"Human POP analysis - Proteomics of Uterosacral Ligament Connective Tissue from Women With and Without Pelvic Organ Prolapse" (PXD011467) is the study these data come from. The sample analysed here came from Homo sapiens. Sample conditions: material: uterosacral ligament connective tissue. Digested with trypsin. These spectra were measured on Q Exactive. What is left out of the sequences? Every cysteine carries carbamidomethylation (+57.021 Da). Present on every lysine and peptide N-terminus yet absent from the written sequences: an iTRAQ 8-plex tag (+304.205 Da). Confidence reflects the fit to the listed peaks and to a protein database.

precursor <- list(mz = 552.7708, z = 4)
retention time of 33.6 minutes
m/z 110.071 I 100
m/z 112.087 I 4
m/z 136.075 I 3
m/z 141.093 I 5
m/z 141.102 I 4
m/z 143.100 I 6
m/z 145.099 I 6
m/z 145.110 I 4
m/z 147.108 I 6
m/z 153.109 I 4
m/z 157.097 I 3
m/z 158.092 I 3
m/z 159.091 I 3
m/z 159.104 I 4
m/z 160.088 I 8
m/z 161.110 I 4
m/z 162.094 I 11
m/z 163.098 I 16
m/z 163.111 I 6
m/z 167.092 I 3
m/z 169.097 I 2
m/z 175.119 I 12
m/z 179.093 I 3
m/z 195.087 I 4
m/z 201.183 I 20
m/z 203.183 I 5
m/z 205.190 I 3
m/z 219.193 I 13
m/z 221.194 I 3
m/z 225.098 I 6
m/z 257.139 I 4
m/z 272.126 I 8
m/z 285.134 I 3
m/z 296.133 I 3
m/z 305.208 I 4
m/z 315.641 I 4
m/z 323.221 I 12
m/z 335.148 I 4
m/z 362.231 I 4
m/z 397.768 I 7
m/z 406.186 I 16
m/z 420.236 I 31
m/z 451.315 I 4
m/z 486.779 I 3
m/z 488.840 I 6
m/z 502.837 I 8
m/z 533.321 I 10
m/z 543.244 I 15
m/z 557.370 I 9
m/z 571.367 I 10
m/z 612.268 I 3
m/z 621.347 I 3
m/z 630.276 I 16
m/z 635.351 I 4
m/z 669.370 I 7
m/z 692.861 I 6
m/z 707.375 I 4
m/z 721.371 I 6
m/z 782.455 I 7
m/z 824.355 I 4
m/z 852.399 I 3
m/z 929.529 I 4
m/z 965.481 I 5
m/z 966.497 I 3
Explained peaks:
ion	m/z
y1 +R	175.119
y2 +C	335.148
y3 +A	406.186
y4 +H	543.244
y4^2	272.126
y5 +S	630.276
y5^2	315.641
y7 +GH	824.355
b1 +D	420.236
b2 +L	533.321
b5^2 +PWR	486.779
b8^2 +PAE	635.351
b9^2 +D	692.861
b10^2 +G	721.371
y1-NH3	158.092
y5-H2O	612.268
internal PA-CO	141.102
internal GH-CO	167.092
internal PA	169.097
internal GH	195.087
internal HS	225.098
internal SHA	296.133
immonium H	110.071
immonium R-NH3	112.087
immonium W	159.091
Top candidate: DLPWRPAEDGHSHACR
Confidence: 99%
Lower-ranked matches: n/a
Mods: only the fixed ones | Elemental formula: C87[13C]7H142N31[15N]O28S | Calculated monoisotopic mass: 2207.0597 Da | Share of listed intensity explained: 54% | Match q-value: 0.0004 | Source protein: Laminin subunit beta-2 (LAMB2, P55268) | Position in protein: 330-345 | Precursor neutral mass: 2207.054 Da | Order not shown by the fragments: P3-R5, P6-E8